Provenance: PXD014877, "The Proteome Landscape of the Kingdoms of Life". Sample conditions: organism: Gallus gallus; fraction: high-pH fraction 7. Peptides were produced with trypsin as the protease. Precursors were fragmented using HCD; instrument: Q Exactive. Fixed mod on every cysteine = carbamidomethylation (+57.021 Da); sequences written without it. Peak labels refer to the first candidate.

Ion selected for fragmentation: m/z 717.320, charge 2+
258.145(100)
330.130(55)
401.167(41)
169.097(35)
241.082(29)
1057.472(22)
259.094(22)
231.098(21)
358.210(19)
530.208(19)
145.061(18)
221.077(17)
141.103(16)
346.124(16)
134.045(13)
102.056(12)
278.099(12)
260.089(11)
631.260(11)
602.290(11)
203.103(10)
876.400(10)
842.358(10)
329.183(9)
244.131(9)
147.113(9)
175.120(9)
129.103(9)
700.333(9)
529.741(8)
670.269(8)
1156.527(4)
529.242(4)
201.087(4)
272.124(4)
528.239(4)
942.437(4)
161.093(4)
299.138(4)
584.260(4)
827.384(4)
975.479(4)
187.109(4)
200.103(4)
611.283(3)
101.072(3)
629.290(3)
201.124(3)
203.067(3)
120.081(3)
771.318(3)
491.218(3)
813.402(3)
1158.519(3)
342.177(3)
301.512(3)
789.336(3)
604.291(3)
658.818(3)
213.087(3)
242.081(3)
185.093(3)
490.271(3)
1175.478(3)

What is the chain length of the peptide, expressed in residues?
It contains 13 residues.

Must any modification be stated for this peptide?
No, none.

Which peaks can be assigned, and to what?
* 102.056 = immonium E
* 134.045 = y1
* 203.067 = y2-H2O
* 203.103 = a2
* 213.087 = b2-H2O
* 221.077 = y2
* 231.098 = b2
* 244.131 = int VGS
* 260.089 = y3-H2O
* 272.124 = int DVG
* 278.099 = y3
* 346.124 = b3
* 401.167 = int EDVG
* 529.242 = b9++
* 584.260 = int PEIED
* 813.402 = b7
* 942.437 = b8
* 1057.472 = b9
* 1156.527 = b10

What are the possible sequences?
TEDKPEIEDVGSD
Confidence: 99%

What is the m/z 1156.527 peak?
The m/z 1156.527 peak is b10, meaning the first 10 residues (TEDKPEIEDV), charge 1+.

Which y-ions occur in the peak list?
y1, y2 and y3.